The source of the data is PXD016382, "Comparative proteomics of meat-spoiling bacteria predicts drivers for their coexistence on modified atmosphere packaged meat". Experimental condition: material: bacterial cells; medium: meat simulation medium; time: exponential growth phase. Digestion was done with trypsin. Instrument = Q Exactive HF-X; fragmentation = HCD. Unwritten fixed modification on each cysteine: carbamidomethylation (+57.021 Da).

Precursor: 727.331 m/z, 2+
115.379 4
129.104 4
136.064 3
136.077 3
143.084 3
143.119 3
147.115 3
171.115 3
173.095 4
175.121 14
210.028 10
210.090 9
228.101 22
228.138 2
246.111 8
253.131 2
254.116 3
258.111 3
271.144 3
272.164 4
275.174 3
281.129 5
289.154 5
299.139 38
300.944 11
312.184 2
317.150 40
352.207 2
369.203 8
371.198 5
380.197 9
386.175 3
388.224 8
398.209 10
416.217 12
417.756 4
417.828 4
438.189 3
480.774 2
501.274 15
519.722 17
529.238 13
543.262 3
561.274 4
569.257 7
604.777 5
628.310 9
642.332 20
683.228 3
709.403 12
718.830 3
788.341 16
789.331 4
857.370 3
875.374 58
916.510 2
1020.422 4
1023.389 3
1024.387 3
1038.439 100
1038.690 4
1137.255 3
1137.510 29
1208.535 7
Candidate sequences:
1) GSTAVYSCVCGHR, secure
Modified residues: only the fixed ones | Molecular formula: C58H92N20O20S2 | Calculated monoisotopic mass: 1452.6238 Da | Intensity explained: 73% | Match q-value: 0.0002 | Taxon: Brochothrix thermosphacta | Observed mass: 1452.647 Da
Marked peaks: immonium Y (136.077), AV-CO internal (143.119), AV internal (171.115), TA internal (173.095), y1 (175.121), b3-H2O (228.101), b3 (246.111), TAV internal (272.164), a4 (289.154), b4-H2O (299.139), y2 (312.184), b4 (317.150), y3 (369.203), a5 (388.224), b5-H2O (398.209), b5 (416.217), y7²⁺ (438.189), y8²⁺ (519.722), y4 (529.238), b6-H2O (561.274), y9²⁺ (569.257), y10²⁺ (604.777), y5 (628.310), y6 (788.341), y7-H2O (857.370), y7 (875.374), y8-H2O (1020.422), y8 (1038.439), y9 (1137.510), y10 (1208.535)